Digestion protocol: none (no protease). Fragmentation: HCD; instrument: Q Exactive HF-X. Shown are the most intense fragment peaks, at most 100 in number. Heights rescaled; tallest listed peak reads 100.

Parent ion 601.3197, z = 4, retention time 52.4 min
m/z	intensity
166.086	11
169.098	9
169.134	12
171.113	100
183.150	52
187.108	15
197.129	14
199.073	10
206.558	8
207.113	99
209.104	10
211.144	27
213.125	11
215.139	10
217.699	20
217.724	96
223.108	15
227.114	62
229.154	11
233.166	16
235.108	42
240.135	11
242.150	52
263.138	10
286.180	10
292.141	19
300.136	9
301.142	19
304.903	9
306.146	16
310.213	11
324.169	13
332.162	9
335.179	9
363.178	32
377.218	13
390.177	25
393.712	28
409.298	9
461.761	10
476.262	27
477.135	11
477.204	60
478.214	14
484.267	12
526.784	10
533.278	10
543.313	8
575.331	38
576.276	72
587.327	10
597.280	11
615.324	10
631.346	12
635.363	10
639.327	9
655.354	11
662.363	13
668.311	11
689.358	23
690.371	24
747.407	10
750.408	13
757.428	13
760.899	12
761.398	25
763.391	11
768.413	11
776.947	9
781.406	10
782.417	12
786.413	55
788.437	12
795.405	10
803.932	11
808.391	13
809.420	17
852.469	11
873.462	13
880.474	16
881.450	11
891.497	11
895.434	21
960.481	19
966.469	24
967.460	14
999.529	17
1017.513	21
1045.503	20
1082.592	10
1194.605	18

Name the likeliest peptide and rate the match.
1) VAAYPGHAIVKTSFSSPIVSYAH, very high

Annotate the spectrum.
y2 at 227.114, y3 at 390.177, y4 at 477.204, y5 at 576.276, y6 at 689.358, y7 at 786.413, y7++ at 393.712, y8 at 873.462, y9 at 960.481, y17+++ at 615.324, y19++ at 999.529, y22+++ at 768.413, b2 at 171.113, b3 at 242.150, b9 at 880.474, y2-H2O at 209.104, y15-H2O++ at 809.420, a9 at 852.469, int. PGH at 292.141, int. AAY at 306.146, int. PIV at 310.213, int. AYP at 332.162, int. PGHA at 363.178, int. PGHAI at 476.262, int. PGHAIV at 575.331, int. PIVSYA at 631.346

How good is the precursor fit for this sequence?
Computed m/z 601.3180, giving +2.8 ppm error.